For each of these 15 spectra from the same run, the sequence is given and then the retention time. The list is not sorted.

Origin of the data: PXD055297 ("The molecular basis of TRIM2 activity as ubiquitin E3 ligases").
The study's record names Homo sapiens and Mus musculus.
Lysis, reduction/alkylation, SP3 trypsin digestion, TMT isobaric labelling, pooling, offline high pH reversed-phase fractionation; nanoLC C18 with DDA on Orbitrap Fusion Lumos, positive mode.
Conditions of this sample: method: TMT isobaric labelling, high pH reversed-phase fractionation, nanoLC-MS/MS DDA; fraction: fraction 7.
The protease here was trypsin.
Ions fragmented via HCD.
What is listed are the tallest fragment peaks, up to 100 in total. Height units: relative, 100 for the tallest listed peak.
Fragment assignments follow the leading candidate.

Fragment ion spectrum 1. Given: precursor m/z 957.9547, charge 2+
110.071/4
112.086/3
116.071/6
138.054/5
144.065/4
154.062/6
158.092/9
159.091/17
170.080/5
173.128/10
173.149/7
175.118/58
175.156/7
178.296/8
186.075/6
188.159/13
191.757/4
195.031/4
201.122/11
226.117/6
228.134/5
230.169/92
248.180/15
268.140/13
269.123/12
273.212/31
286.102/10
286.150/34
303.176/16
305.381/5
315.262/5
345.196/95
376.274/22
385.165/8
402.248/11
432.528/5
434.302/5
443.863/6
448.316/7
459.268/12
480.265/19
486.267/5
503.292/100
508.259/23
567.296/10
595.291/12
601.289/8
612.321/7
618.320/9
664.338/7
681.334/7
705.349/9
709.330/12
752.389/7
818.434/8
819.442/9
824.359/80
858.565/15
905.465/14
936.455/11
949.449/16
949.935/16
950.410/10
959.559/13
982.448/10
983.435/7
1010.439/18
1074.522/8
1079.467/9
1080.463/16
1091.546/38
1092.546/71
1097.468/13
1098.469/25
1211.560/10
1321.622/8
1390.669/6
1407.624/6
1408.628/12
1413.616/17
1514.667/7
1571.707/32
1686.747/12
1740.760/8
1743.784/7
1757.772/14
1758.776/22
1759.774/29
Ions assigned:
| m/z | ion |
|---|---|
| 175.118 | y(1) +R |
| 303.176 | y(2) +Q |
| 402.248 | y(3) +V |
| 503.292 | y(4) +T |
| 618.320 | y(5) +D |
| 705.349 | y(6) +S |
| 818.434 | y(7) +L |
| 905.465 | y(8) +S |
| 1091.546 | y(9) +W |
| 345.196 | b(1) +(tmt)-D |
| 508.259 | b(2) +Y |
| 595.291 | b(3) +S |
| 709.330 | b(4) +N |
| 824.359 | b(5) +D |
| 1010.439 | b(6) +W |
| 1097.468 | b(7) +S |
| 158.092 | y(1)-NH3 |
| 286.150 | y(2)-NH3 |
| 486.267 | y(4)-NH3 |
| 601.289 | y(5)-NH3 |
| 1074.522 | y(9)-NH3 |
| 1079.467 | b(7)-H2O |
| 480.265 | a(2) |
| 567.296 | a(3) |
| 681.334 | a(4) |
| 982.448 | a(6) |
| 173.128 | SL-CO internal |
| 201.122 | SL internal |
| 228.134 | VQ internal |
| 112.086 | imm R-NH3 |
| 159.091 | imm W |
| 230.169 | tag ion |
| 819.442 | y(7) iso1 |
Matches:
1. (tmt)-DYSNDWSLSDTVQR, probability 0.99
tR = 58.9 min

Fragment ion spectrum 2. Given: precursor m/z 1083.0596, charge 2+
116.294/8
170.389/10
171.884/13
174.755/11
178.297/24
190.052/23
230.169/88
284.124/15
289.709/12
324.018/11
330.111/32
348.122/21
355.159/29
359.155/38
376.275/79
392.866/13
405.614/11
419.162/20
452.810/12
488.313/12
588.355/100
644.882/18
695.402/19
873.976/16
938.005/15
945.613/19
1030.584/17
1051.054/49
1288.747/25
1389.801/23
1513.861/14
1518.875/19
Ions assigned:
| m/z | ion |
|---|---|
| 376.275 | y(1) +K(tmt) |
| 588.355 | y(3) +PD |
| 945.613 | y(4) +K(tmt) |
| 1288.747 | y(8) |
| 644.882 | y(8)++ |
| 1389.801 | y(9) +T |
| 695.402 | y(9)++ |
| 1518.875 | y(10) +E |
| 873.976 | y(12)++ +EV |
| 938.005 | y(14)++ +GA |
| 190.052 | b(1) +(ac)-M(ox) |
| 348.122 | b(3) +TG |
| 419.162 | b(4) +A |
| 284.124 | b(3)-CH4SO |
| 330.111 | b(3)-H2O |
| 355.159 | b(4)-CH4SO |
| 1051.054 | precursor-CH4SO++ |
| 359.155 | TGAE internal |
| 230.169 | tag ion |
Matches:
1. (ac)-M(ox)TGAEVETGSQAK(tmt)PDK(tmt), probability 0.99
tR = 32.8 min

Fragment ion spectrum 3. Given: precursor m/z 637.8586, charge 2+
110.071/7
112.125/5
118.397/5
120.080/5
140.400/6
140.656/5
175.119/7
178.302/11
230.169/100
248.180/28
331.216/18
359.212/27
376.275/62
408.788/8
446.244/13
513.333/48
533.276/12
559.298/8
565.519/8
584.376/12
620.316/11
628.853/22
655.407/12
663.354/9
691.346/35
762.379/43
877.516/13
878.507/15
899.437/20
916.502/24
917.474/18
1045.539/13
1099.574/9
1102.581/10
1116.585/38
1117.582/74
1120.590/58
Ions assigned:
| m/z | ion |
|---|---|
| 376.275 | y(1) +K(tmt) |
| 513.333 | y(2) +H |
| 584.376 | y(3) +A |
| 655.407 | y(4) +A |
| 916.502 | y(7) +SSS |
| 359.212 | b(1) +(tmt)-E |
| 446.244 | b(2) +S |
| 533.276 | b(3) +S |
| 691.346 | b(5) +SA |
| 762.379 | b(6) +A |
| 899.437 | b(7) +H |
| 331.216 | a(1) |
| 663.354 | a(5) |
| 628.853 | precursor-H2O++ |
| 110.071 | imm H |
| 230.169 | tag ion |
Matches:
1. (tmt)-ESSSAAHK(tmt), probability 0.99
tR = 15.0 min

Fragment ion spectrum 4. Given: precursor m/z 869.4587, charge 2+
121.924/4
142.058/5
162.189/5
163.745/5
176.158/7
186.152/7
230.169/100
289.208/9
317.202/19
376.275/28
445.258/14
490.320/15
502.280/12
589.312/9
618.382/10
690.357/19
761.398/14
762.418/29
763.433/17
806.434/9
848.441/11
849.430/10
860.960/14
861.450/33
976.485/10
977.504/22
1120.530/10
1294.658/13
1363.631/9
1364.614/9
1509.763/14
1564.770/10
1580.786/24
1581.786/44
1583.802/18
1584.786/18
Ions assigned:
| m/z | ion |
|---|---|
| 376.275 | y(1) +K(tmt) |
| 490.320 | y(2) +N |
| 618.382 | y(3) +Q |
| 762.418 | y(5) +GS |
| 977.504 | y(7) +SQ |
| 317.202 | b(1) +(tmt)-S |
| 445.258 | b(2) +Q |
| 502.280 | b(3) +G |
| 589.312 | b(4) +S |
| 690.357 | b(5) +T |
| 761.398 | b(6) +A |
| 848.441 | b(7) +S |
| 976.485 | b(8) +Q |
| 1120.530 | b(10) +GS |
| 289.208 | a(1) |
| 860.960 | precursor-NH3++ |
| 230.169 | tag ion |
Matches:
1. (tmt)-SQGSTASQGSQNK(tmt), probability 0.99
tR = 15.2 min

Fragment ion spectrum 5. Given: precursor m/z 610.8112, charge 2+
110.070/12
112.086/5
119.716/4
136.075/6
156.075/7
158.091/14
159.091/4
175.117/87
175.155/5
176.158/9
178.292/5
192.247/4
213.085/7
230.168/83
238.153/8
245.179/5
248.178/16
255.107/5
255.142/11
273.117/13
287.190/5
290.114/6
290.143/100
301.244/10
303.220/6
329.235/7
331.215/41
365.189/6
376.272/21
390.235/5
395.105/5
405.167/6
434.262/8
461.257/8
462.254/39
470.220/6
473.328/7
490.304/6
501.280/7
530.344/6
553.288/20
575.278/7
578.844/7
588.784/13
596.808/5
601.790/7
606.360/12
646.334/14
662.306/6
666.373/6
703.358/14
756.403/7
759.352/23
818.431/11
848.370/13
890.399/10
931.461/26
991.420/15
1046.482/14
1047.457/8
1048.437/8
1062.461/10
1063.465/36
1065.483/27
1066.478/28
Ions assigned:
| m/z | ion |
|---|---|
| 175.117 | y(1) +R |
| 290.143 | y(2) +D |
| 405.167 | y(3) +D |
| 575.278 | y(5) +GL |
| 662.306 | y(6) +S |
| 759.352 | y(7) +P |
| 890.399 | y(8) +M |
| 331.215 | b(1) +(tmt)-T |
| 462.254 | b(2) +M |
| 646.334 | b(4) +PS |
| 703.358 | b(5) +G |
| 931.461 | b(7) +LD |
| 1046.482 | b(8) +D |
| 158.091 | y(1)-NH3 |
| 273.117 | y(2)-NH3 |
| 303.220 | a(1) |
| 434.262 | a(2) |
| 601.790 | precursor-H2O++ |
| 470.220 | PSGLD internal |
| 112.086 | imm R-NH3 |
| 230.168 | tag ion |
Matches:
1. (tmt)-TMPSGLDDR, probability 0.99
tR = 36.3 min

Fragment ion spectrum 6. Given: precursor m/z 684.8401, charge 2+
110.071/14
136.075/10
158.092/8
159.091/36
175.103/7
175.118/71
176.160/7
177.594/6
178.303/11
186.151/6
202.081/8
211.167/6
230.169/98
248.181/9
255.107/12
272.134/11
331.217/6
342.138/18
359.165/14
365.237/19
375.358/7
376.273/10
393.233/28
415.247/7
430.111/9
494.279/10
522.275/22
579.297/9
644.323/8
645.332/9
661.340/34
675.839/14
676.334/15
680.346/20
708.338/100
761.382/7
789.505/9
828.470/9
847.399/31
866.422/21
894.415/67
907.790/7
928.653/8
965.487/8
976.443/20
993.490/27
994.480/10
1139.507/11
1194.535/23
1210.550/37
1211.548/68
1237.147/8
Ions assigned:
| m/z | ion |
|---|---|
| 175.118 | y(1) +R |
| 661.340 | y(5) |
| 847.399 | y(7) +GE |
| 976.443 | y(8) +E |
| 393.233 | b(1) +(tmt)-Y |
| 522.275 | b(2) +E |
| 579.297 | b(3) +G |
| 708.338 | b(4) +E |
| 894.415 | b(5) +W |
| 993.490 | b(6) +V |
| 158.092 | y(1)-NH3 |
| 272.134 | y(2)-NH3 |
| 359.165 | y(3)-NH3 |
| 365.237 | a(1) |
| 494.279 | a(2) |
| 680.346 | a(4) |
| 866.422 | a(5) |
| 965.487 | a(6) |
| 675.839 | precursor-H2O++ |
| 676.334 | precursor-NH3++ |
| 202.081 | SN internal |
| 136.075 | imm Y |
| 159.091 | imm W |
| 230.169 | tag ion |
Matches:
1. (tmt)-YEGEWVSNR, probability 0.99
tR = 43.1 min

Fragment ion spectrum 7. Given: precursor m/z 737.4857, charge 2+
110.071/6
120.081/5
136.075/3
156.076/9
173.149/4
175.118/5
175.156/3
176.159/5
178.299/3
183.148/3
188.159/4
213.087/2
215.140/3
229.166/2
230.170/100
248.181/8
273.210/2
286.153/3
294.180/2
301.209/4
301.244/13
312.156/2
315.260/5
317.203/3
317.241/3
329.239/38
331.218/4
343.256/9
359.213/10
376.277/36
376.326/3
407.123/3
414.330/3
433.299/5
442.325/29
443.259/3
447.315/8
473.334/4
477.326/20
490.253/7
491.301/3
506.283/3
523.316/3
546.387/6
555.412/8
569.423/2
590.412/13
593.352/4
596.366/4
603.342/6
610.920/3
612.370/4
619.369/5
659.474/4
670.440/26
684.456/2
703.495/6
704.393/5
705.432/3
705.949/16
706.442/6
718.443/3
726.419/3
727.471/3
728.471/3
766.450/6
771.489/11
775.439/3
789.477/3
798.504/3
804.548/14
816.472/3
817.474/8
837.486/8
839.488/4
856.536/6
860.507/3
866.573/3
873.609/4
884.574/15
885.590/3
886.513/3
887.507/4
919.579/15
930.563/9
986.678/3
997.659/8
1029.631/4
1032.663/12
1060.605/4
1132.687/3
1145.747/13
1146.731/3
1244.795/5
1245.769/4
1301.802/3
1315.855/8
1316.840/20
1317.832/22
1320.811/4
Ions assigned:
| m/z | ion |
|---|---|
| 376.277 | y(1) +K(tmt) |
| 477.326 | y(2) +T |
| 590.412 | y(3) +I |
| 703.495 | y(4) +L |
| 804.548 | y(5) +T |
| 919.579 | y(6) +D |
| 1032.663 | y(7) +I |
| 1145.747 | y(8) +I |
| 329.239 | b(1) +(tmt)-V |
| 442.325 | b(2) +I |
| 555.412 | b(3) +I |
| 670.440 | b(4) +D |
| 771.489 | b(5) +T |
| 884.574 | b(6) +L |
| 997.659 | b(7) +I |
| 866.573 | b(6)-H2O |
| 301.244 | a(1) |
| 414.330 | a(2) |
| 230.170 | tag ion |
Matches:
1. (tmt)-VIIDTLITK(tmt), probability 0.99
tR = 86.5 min

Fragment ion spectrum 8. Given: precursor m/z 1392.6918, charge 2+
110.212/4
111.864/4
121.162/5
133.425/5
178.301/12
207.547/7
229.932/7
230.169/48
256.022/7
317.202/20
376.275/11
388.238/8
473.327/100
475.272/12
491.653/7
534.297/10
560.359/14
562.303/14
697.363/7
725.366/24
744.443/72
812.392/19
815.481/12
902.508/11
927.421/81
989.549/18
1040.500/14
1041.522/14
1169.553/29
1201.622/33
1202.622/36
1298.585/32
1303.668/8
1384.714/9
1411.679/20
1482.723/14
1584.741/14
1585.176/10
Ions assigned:
| m/z | ion |
|---|---|
| 376.275 | y(1) +K(tmt) |
| 473.327 | y(2) +P |
| 560.359 | y(3) +S |
| 744.443 | y(5) +PS |
| 815.481 | y(6) +A |
| 902.508 | y(7) +S |
| 989.549 | y(8) +S |
| 1201.622 | y(10) +PD |
| 317.202 | b(1) +(tmt)-S |
| 388.238 | b(2) +A |
| 475.272 | b(3) +S |
| 562.303 | b(4) +S |
| 725.366 | b(5) +Y |
| 812.392 | b(6) +S |
| 927.421 | b(7) +D |
| 1040.500 | b(8) +I |
| 1169.553 | b(9) +E |
| 1298.585 | b(10) +E |
| 1411.679 | b(11) +I |
| 1482.723 | b(12) +A |
| 230.169 | tag ion |
| 1202.622 | y(10) iso1 |
Matches:
1. (tmt)-SASSYSDIEEIATPDSSAPSSPK(tmt), probability 0.99
tR = 61.5 min

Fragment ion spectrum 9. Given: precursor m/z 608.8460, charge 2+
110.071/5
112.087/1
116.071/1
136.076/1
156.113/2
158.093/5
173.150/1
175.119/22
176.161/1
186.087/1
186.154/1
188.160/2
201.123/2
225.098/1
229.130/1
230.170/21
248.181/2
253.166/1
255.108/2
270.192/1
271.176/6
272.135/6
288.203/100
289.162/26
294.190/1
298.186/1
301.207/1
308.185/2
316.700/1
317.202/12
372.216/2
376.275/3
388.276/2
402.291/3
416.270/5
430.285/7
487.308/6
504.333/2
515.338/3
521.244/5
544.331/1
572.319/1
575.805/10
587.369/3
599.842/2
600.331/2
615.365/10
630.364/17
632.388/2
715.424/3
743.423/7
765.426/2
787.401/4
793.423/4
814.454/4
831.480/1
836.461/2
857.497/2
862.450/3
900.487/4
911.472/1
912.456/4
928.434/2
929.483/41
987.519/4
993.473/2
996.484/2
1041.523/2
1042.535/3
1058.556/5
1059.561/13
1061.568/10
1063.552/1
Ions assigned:
| m/z | ion |
|---|---|
| 175.119 | y(1) +R |
| 288.203 | y(2) +I |
| 787.401 | y(7) |
| 900.487 | y(8) +L |
| 317.202 | b(1) +(tmt)-S |
| 430.285 | b(2) +L |
| 487.308 | b(3) +G |
| 615.365 | b(4) +Q |
| 743.423 | b(5) +Q |
| 814.454 | b(6) +A |
| 929.483 | b(7) +D |
| 158.093 | y(1)-NH3 |
| 270.192 | y(2)-H2O |
| 271.176 | y(2)-NH3 |
| 911.472 | b(7)-H2O |
| 912.456 | b(7)-NH3 |
| 402.291 | a(2) |
| 587.369 | a(4) |
| 715.424 | a(5) |
| 599.842 | precursor-H2O++ |
| 600.331 | precursor-NH3++ |
| 186.087 | GQ internal |
| 112.087 | imm R-NH3 |
| 230.170 | tag ion |
Matches:
1. (tmt)-SLGQQADIR, probability 0.99
tR = 31.0 min

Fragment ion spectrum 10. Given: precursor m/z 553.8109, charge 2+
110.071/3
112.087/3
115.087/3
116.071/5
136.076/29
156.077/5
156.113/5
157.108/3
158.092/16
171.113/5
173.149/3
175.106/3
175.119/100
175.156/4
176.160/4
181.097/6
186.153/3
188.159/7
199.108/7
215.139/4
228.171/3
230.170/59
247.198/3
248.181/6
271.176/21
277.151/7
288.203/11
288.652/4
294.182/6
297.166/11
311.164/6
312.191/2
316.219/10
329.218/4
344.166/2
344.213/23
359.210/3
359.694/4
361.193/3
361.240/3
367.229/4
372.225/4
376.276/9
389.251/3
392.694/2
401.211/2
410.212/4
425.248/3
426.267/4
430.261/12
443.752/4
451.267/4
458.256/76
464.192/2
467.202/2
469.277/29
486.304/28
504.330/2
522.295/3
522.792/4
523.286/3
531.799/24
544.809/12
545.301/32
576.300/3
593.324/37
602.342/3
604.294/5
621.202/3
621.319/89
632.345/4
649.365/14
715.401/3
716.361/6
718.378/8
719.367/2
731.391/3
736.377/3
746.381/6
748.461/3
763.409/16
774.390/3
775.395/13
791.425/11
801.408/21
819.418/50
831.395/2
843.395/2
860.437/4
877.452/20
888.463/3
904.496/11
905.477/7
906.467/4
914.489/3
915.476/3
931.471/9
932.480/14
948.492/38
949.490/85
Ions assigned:
| m/z | ion |
|---|---|
| 175.119 | y(1) +R |
| 288.203 | y(2) +I |
| 389.251 | y(3) +T |
| 486.304 | y(4) +P |
| 649.365 | y(5) +Y |
| 763.409 | y(6) +N |
| 344.213 | b(1) +(tmt)-N |
| 458.256 | b(2) +N |
| 621.319 | b(3) +Y |
| 718.378 | b(4) +P |
| 819.418 | b(5) +T |
| 157.108 | y(1)-H2O |
| 158.092 | y(1)-NH3 |
| 271.176 | y(2)-NH3 |
| 372.225 | y(3)-NH3 |
| 469.277 | y(4)-NH3 |
| 632.345 | y(5)-NH3 |
| 746.381 | y(6)-NH3 |
| 604.294 | b(3)-NH3 |
| 801.408 | b(5)-H2O |
| 914.489 | b(6)-H2O |
| 915.476 | b(6)-NH3 |
| 316.219 | a(1) |
| 430.261 | a(2) |
| 593.324 | a(3) |
| 791.425 | a(5) |
| 544.809 | precursor-H2O++ |
| 545.301 | precursor-NH3++ |
| 171.113 | PT-CO internal |
| 181.097 | PT-H2O internal |
| 199.108 | PT internal |
| 215.139 | TI internal |
| 294.182 | PTI-H2O internal |
| 312.191 | PTI internal |
| 112.087 | imm R-NH3 |
| 136.076 | imm Y |
| 230.170 | tag ion |
Matches:
1. (tmt)-NNYPTIR, probability 0.99
tR = 30.4 min

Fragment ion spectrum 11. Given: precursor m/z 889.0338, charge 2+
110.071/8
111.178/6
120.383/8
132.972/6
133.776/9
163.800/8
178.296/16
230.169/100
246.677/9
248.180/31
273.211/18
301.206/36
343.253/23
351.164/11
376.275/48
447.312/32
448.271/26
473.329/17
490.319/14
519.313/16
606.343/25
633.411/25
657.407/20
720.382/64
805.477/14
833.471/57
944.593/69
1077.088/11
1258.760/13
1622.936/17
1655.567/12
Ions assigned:
| m/z | ion |
|---|---|
| 376.275 | y(1) +K(tmt) |
| 447.312 | y(2) +A |
| 633.411 | y(4) +SV |
| 944.593 | y(7) +PTL |
| 1258.760 | y(10) +SNL |
| 301.206 | b(1) +(tmt)-A |
| 448.271 | b(2) +F |
| 519.313 | b(3) +A |
| 606.343 | b(4) +S |
| 720.382 | b(5) +N |
| 833.471 | b(6) +L |
| 273.211 | a(1) |
| 805.477 | a(6) |
| 230.169 | tag ion |
Matches:
1. (tmt)-AFASNLPTLSVAK(tmt), probability 0.99
tR = 79.2 min

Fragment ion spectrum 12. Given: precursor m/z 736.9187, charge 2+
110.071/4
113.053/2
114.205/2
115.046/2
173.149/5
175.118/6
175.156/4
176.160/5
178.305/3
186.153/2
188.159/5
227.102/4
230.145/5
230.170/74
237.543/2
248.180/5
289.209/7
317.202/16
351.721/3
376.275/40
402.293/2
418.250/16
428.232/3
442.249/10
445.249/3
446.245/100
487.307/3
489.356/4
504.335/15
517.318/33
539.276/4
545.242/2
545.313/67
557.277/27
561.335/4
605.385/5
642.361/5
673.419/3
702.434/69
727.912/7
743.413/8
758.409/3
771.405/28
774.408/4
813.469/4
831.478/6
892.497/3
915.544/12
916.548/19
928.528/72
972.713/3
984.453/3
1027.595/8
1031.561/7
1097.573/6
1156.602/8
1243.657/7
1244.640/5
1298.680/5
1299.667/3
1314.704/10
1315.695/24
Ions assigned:
| m/z | ion |
|---|---|
| 376.275 | y(1) +K(tmt) |
| 504.335 | y(2) +Q |
| 605.385 | y(3) +T |
| 702.434 | y(4) +P |
| 351.721 | y(4)++ |
| 831.478 | y(5) +E |
| 928.528 | y(6) +P |
| 1027.595 | y(7) +V |
| 317.202 | b(1) +(tmt)-S |
| 446.245 | b(2) +E |
| 545.313 | b(3) +V |
| 642.361 | b(4) +P |
| 771.405 | b(5) +E |
| 1097.573 | b(8) +PTQ |
| 487.307 | y(2)-NH3 |
| 813.469 | y(5)-H2O |
| 428.232 | b(2)-H2O |
| 289.209 | a(1) |
| 418.250 | a(2) |
| 517.318 | a(3) |
| 743.413 | a(5) |
| 727.912 | precursor-H2O++ |
| 227.102 | PE internal |
| 230.170 | tag ion |
Matches:
1. (tmt)-SEVPEPTQK(tmt), probability 0.99
tR = 33.8 min

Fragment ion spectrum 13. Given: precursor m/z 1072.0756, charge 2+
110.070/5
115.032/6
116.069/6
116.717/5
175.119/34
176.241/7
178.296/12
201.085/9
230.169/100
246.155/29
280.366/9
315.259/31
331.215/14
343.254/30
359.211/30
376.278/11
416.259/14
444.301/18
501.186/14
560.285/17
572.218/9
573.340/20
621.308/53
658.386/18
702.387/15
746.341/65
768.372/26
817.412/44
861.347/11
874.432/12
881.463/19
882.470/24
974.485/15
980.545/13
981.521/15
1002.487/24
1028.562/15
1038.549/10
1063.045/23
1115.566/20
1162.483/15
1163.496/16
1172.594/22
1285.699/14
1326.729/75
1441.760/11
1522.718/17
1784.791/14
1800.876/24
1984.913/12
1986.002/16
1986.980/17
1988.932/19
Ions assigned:
| m/z | ion |
|---|---|
| 175.119 | y(1) +R |
| 416.259 | y(3) +LQ |
| 658.386 | y(5) +LE |
| 1028.562 | y(9) |
| 1326.729 | y(12) +GQL |
| 1441.760 | y(13) +D |
| 1800.876 | y(16) +TEE |
| 343.254 | b(1) +(tmt)-L |
| 444.301 | b(2) +T |
| 573.340 | b(3) +E |
| 702.387 | b(4) +E |
| 817.412 | b(5) +D |
| 874.432 | b(6) +G |
| 1002.487 | b(7) +Q |
| 1115.566 | b(8) +L |
| 1172.594 | b(9) +G |
| 1285.699 | b(10) +I |
| 315.259 | a(1) |
| 230.169 | tag ion |
Matches:
1. (tmt)-LTEEDGQLGIAELELQR, probability 0.99
Another precursor seems to contribute: (tmt)-EFDFLVTAEDGEGAGEAR (2+), giving y(2) 246.155, b(3) 621.308, y(8) 746.341, b(4) 768.372, b(5) 881.463
tR = 81.9 min

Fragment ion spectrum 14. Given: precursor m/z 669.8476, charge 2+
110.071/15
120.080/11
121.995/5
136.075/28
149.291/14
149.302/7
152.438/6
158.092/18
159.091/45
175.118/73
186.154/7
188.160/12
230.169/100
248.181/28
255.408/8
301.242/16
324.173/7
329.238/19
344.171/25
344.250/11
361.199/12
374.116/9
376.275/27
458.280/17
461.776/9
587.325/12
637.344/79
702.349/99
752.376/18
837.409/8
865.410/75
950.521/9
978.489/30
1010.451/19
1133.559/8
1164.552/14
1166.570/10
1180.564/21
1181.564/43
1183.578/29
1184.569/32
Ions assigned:
| m/z | ion |
|---|---|
| 175.118 | y(1) +R |
| 361.199 | y(2) +W |
| 637.344 | y(4) +YL |
| 752.376 | y(5) +D |
| 1010.451 | y(7) +EE |
| 329.238 | b(1) +(tmt)-V |
| 458.280 | b(2) +E |
| 587.325 | b(3) +E |
| 702.349 | b(4) +D |
| 865.410 | b(5) +Y |
| 978.489 | b(6) +L |
| 158.092 | y(1)-NH3 |
| 344.171 | y(2)-NH3 |
| 301.242 | a(1) |
| 374.116 | EED internal |
| 136.075 | imm Y |
| 159.091 | imm W |
| 230.169 | tag ion |
Matches:
1. (tmt)-VEEDYLWR, probability 0.99
tR = 63.4 min

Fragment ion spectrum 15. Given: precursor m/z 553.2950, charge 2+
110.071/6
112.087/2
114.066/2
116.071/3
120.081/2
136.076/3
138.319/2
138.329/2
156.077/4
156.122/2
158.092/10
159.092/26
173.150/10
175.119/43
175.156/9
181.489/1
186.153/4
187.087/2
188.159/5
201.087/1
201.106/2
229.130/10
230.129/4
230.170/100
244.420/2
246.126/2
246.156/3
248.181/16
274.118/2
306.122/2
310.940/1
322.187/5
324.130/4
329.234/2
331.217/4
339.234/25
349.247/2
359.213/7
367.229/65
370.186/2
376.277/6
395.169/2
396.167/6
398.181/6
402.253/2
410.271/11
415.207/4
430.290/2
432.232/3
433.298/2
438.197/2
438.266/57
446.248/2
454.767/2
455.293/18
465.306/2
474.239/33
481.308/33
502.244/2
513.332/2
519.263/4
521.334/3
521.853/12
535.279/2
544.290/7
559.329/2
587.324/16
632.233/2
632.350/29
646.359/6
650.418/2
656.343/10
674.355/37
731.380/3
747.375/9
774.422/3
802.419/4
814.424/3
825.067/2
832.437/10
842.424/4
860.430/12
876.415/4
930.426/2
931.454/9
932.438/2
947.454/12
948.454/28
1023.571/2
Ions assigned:
| m/z | ion |
|---|---|
| 175.119 | y(1) +R |
| 246.156 | y(2) +A |
| 432.232 | y(3) +W |
| 519.263 | y(4) +S |
| 632.350 | y(5) +L |
| 747.375 | y(6) +D |
| 359.213 | b(1) +(tmt)-E |
| 474.239 | b(2) +D |
| 587.324 | b(3) +L |
| 674.355 | b(4) +S |
| 860.430 | b(5) +W |
| 158.092 | y(1)-NH3 |
| 229.130 | y(2)-NH3 |
| 415.207 | y(3)-NH3 |
| 502.244 | y(4)-NH3 |
| 656.343 | b(4)-H2O |
| 842.424 | b(5)-H2O |
| 331.217 | a(1) |
| 446.248 | a(2) |
| 559.329 | a(3) |
| 646.359 | a(4) |
| 832.437 | a(5) |
| 544.290 | precursor-H2O++ |
| 112.087 | imm R-NH3 |
| 159.092 | imm W |
| 230.170 | tag ion |
Matches:
1. (tmt)-EDLSWAR, probability 0.99
tR = 47.8 min